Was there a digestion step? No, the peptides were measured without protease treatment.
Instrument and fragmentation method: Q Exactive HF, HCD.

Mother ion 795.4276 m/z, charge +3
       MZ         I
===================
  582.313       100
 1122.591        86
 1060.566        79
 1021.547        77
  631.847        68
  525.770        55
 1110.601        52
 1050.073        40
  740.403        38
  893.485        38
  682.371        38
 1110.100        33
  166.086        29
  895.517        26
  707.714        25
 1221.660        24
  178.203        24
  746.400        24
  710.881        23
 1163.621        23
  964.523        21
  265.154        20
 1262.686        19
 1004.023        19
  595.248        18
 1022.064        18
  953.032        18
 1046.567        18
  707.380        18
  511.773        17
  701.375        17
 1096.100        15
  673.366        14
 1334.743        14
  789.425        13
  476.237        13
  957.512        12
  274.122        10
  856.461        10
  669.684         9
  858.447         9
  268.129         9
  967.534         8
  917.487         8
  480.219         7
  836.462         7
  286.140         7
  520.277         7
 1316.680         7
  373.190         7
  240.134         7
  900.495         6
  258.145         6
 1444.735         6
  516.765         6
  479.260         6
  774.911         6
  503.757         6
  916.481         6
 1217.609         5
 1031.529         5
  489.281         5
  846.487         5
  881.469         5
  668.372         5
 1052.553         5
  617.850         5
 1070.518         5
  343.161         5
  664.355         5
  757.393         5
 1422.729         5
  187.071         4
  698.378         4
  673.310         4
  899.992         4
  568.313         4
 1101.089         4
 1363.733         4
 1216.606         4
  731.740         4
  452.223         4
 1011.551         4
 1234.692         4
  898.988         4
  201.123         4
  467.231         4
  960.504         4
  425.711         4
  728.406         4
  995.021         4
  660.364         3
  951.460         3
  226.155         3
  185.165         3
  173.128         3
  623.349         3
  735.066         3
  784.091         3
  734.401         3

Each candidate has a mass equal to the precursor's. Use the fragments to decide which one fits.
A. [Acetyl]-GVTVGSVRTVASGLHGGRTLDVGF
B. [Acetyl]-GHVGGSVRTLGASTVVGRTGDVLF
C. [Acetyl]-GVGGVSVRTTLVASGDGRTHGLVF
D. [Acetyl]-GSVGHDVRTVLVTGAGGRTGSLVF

D, [Acetyl]-GSVGHDVRTVLVTGAGGRTGSLVF. The b and y ions that match come to 3 for A, 6 for B, 8 for C and 35 for D.

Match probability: 0.99
Fragment annotation:
- 166.086: y1
- 173.128: int(TV-CO)
- 187.071: b2
- 201.123: int(TV)
- 258.145: a3
- 265.154: y2
- 268.129: b3-H2O
- 286.140: b3
- 343.161: b4
- 425.711: b8(2+)
- 452.223: a5
- 467.231: b9-H2O(2+)
- 476.237: b9(2+)
- 480.219: b5
- 516.765: b10-H2O(2+)
- 525.770: b10(2+)
- 582.313: b11(2+)
- 595.248: b6
- 631.847: b12(2+)
- 673.366: b13-H2O(2+)
- 682.371: b13(2+)
- 710.881: b14(2+)
- 746.400: b15(2+)
- 774.911: b16(2+)
- 789.425: precursor-H2O(3+)
- 836.462: y8
- 881.469: b18(2+)
- 893.485: y9
- 895.517: y18(2+)
- 951.460: b9
- 953.032: y19(2+)
- 960.504: b20(2+)
- 964.523: y10
- 995.021: b21-H2O(2+)
- 1004.023: b21(2+)
- 1021.547: y11
- 1050.073: y21(2+)
- 1060.566: b22(2+)
- 1101.089: b23-H2O(2+)
- 1110.100: b23(2+)
- 1110.601: b23(2+) M+1
- 1122.591: y12
- 1163.621: b11
- 1221.660: y13
- 1234.692: a12
- 1262.686: b12
- 1334.743: y14
- 1363.733: b13